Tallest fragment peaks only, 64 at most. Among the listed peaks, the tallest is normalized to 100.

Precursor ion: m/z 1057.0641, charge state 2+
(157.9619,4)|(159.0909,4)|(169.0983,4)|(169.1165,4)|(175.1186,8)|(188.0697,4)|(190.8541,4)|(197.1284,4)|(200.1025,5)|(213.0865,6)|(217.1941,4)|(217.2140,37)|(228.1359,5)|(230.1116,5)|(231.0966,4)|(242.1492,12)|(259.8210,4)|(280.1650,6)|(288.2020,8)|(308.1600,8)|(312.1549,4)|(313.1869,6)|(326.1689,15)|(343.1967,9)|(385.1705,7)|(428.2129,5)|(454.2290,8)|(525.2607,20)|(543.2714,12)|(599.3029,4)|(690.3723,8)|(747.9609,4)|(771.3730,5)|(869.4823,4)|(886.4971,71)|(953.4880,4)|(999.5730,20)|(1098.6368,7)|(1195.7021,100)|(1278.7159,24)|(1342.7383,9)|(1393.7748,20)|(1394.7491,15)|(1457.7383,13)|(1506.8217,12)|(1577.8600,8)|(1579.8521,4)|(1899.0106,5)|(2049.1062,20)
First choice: ETLQALDM[Oxidation]PVLPVTATEIR
How sure: confident
Could also be: none found
Error: -0.0 ppm | Intensity explained: 63% | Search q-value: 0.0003 | From protein: Twinkle mtDNA helicase (TWNK, Q96RR1) | Organism: Homo sapiens | Precursor neutral mass: 2112.114 Da | Order taken from the database: E1-T2, L3-A5, P12-V13, T14-E17
Labelled peaks: 1195.7021 [y11], 886.4971 [y8], 999.5730 [y9], 525.2607 [b5-H2O], 326.1689 [b3-H2O], 1457.7383 [y13], 242.1492 [LQ internal], 543.2714 [b5], 343.1967 [TLQ internal], 1342.7383 [y12], 454.2290 [b4-H2O], 690.3723 [y6], 288.2020 [y2], 175.1186 [y1], 1098.6368 [y10], 213.0865 [b2-H2O], 313.1869 [LQA internal], 428.2129 [QALD internal], 200.1025 [QA internal], 771.3730 [b7], 599.3029 [PVTATE internal], 231.0966 [b2], 869.4823 [y8-NH3], 197.1284 [PV internal]

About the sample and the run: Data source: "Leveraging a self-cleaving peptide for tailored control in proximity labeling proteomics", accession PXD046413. Source organism: Homo sapiens. Recorded for this sample: material: cells; extract: streptavidin pull-down of biotinylated proteins. The peptides come from proteins digested with trypsin. Instrument used: Q Exactive HF. Note that fragments of known charge are reported as if singly charged.